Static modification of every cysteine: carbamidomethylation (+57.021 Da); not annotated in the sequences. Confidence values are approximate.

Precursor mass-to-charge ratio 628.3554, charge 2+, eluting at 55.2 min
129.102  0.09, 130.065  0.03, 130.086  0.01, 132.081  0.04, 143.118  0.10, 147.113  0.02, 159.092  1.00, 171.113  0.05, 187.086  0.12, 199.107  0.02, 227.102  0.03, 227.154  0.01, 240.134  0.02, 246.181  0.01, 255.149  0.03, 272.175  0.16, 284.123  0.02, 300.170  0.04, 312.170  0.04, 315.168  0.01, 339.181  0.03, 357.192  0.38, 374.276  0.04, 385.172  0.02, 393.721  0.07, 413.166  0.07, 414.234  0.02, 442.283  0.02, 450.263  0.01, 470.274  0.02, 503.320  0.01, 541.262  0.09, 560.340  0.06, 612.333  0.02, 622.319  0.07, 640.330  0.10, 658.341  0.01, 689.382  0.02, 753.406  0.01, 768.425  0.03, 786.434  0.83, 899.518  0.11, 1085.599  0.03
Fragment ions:
147.113 → y1 +K
246.181 → y2 +V
374.276 → y3 +K
503.320 → y4 +E
560.340 → y5 +G
689.382 → y6 +E
786.434 → y7 +P
393.721 → y7^2
899.518 → y8 +I
450.263 → y8^2
1085.599 → y9 +W
171.113 → b2 +GL
357.192 → b3 +W
470.274 → b4 +I
129.102 → y1-18
130.086 → y1-17
768.425 → y7-18
339.181 → b3-18
143.118 → a2
442.283 → a4
199.107 → internal-PE-28
227.102 → internal-PE
272.175 → internal-LW-28
284.123 → internal-PEG
300.170 → internal-LW
315.168 → internal-GEK
413.166 → internal-PEGE
414.234 → internal-GEKV
541.262 → internal-PEGEK
640.330 → internal-PEGEKV
159.092 → imm(W)
Proposed peptide: GLWIPEGEKVK
Conf.: almost certain, 99%
Lower-ranked matches: none
Modifications: none; Elemental formula: C59H94N14O16; Calculated mass: 1254.6972 Da; Share of listed intensity explained: 89%; Precursor neutral mass: 1254.696 Da; Residues whose order the peaks leave open: G1-L2

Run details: The sample is from Homo sapiens. Sample details: material: cells; genotype: wild type EGFR; extract: EGFR immunoprecipitate; method: AP-MS, Q Exactive. Digestion of the proteins employed trypsin. Fragmentation used: HCD.